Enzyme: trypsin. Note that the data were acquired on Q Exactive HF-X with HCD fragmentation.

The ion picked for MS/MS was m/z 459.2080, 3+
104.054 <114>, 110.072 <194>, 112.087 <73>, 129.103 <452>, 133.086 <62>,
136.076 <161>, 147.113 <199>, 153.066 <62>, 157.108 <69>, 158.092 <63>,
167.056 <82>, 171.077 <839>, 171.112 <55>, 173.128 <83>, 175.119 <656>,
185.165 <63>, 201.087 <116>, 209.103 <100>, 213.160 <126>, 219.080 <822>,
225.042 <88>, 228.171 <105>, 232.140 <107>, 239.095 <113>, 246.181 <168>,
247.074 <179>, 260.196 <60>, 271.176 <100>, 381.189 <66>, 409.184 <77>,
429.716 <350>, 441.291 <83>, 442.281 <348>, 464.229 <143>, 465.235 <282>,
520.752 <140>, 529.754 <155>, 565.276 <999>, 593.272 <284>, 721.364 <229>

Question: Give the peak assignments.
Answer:
175.119: y1
464.229: y4
593.272: y5
721.364: y6
429.716: y7(2+)
465.235: y8(2+)
529.754: y9(2+)
565.276: y10(2+)
247.074: b2
157.108: y1-H2O
158.092: y1-NH3
520.752: y9-H2O(2+)
219.080: a2
201.087: int(AE)
209.103: int(AH)
409.184: int(AEAH)
104.054: imm(M)
110.072: imm(H)
112.087: imm(R-NH3)

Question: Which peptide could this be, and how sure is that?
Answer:
1) DMAEAHKEAMSR	confident, 99%

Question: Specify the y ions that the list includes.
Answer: y1, y4, y5, y6, y7, y8, y9 and y10.

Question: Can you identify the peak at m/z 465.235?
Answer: It is y8(2+) at m/z 465.235: the last 8 residues (AHKEAMSR), charge 2+.

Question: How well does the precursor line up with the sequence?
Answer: The calculated m/z comes out at 459.2079, for an error of +0.1 ppm.

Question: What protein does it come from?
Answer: 26S proteasome non-ATPase regulatory subunit 9 (PSMD9, O00233), residues 111 to 122.